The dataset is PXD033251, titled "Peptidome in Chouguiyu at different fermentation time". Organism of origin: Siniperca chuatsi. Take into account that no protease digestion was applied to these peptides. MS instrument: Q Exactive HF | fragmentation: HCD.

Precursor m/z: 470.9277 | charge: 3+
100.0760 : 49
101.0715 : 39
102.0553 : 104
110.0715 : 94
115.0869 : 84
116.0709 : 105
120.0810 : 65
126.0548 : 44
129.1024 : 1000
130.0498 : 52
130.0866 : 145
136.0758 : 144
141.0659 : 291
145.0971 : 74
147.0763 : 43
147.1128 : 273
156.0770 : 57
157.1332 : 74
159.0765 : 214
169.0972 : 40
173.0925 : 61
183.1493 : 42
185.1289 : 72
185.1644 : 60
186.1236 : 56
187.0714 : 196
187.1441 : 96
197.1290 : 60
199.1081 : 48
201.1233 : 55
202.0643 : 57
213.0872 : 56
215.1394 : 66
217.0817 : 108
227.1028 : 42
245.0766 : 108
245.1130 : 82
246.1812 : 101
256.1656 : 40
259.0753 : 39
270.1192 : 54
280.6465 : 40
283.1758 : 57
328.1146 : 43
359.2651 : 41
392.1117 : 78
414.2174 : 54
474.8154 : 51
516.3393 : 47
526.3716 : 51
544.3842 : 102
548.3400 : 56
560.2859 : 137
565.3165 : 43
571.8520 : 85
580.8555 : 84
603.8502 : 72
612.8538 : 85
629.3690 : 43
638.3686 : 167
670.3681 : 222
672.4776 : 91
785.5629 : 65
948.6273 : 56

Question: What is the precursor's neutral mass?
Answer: Applying (m/z − 1.00728) × 3 yields 1409.761 Da.

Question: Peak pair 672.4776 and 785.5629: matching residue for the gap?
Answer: Delta = 113.0853; match: leucine or isoleucine (L/I) (residue mass 113.0841).

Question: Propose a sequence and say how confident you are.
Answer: ADEM(ox)YLKGKLVK
Confidence: almost certain, 99%

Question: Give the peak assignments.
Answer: 129.10 is y1-H2O | 147.11 is y1 | 670.37 is y11^2+ | 159.08 is a2 | 187.07 is b2 | 638.37 is y11-CH4SO^2+ | 130.09 is y1-NH3 | 136.08 is Imm-Y | 102.06 is Imm-E | 544.38 is y5 | 246.18 is y2 | 672.48 is y6 | 612.85 is y10^2+ | 580.86 is y10-CH4SO^2+ | 392.11 is int. DEM(ox) | 603.85 is y10-H2O^2+ | 785.56 is y7 | 948.63 is y8 | 474.82 is y8^2+ | 359.27 is y3

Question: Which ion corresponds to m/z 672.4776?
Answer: The ion observed at m/z 672.4776 is y6. It represents the last 6 residues (KGKLVK), charge 1+.

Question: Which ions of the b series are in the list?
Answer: b2.

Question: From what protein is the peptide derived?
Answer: Fast skeletal muscle myosin heavy chain isoform 2 (G0YU49), residues 43 to 54; the same sequence is also encoded elsewhere (other genes: 4).

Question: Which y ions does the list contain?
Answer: y1, y2, y3, y5, y6, y7, y8, y10 and y11.